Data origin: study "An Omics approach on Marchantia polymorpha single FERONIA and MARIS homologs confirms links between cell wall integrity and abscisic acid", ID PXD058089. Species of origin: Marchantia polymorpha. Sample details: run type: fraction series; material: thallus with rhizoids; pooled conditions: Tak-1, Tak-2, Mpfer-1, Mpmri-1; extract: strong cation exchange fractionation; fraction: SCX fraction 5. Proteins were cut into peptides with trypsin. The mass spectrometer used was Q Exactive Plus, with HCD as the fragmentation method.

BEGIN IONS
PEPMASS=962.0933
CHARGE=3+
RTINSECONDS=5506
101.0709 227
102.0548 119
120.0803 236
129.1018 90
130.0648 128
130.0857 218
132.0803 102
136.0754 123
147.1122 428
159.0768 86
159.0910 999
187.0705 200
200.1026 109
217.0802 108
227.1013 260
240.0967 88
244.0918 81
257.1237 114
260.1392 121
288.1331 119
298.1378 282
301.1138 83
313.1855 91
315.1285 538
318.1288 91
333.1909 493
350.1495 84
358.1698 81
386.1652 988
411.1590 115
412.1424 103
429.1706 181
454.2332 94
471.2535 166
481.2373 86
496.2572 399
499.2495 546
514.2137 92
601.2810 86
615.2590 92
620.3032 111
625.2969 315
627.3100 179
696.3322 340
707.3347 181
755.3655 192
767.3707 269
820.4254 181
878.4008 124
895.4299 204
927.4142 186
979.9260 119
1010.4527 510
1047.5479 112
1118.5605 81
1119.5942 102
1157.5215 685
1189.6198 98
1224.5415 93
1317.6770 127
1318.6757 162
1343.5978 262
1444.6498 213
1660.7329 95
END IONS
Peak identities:
m/z 147.1122: y1
m/z 333.1909: y2
m/z 496.2572: y3
m/z 625.2969: y4
m/z 696.3322: y5
m/z 767.3707: y6
m/z 895.4299: y7
m/z 1010.4527: y8
m/z 1157.5215: y9
m/z 1343.5978: y10
m/z 1444.6498: y11
m/z 1660.7329: y13
m/z 187.0705: b2
m/z 315.1285: b3
m/z 386.1652: b4
m/z 499.2495: b5
m/z 627.3100: b6
m/z 755.3655: b7
m/z 927.4142: b9
m/z 1224.5415: b12
m/z 129.1018: y1-H2O
m/z 130.0857: y1-NH3
m/z 878.4008: y7-NH3
m/z 481.2373: b5-H2O
m/z 159.0768: a2
m/z 358.1698: a4
m/z 471.2535: a5
m/z 200.1026: internal QA
m/z 217.0802: internal SE
m/z 227.1013: internal PE
m/z 244.0918: internal DQ
m/z 257.1237: internal QQ
m/z 260.1392: internal TW-CO
m/z 288.1331: internal TW
m/z 298.1378: internal PEA
m/z 301.1138: internal QGD
m/z 313.1855: internal QAI
m/z 318.1288: internal SET
m/z 350.1495: internal YW
m/z 429.1706: internal QQGD
m/z 514.2137: internal PEASE
m/z 615.2590: internal PEASET
m/z 101.0709: immonium Q
m/z 102.0548: immonium E
m/z 120.0803: immonium F
m/z 136.0754: immonium Y
m/z 159.0910: immonium W
First choice: GEQAIQQGDPEASETWFDQAAEYWK
Match confidence: 0.99
Formula: C128H178N32O45; Calculated monoisotopic mass: 2883.2624 Da; Intensity explained: 85%; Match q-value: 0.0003; Protein: Photosystem I assembly protein Ycf3 (ycf3, P12202)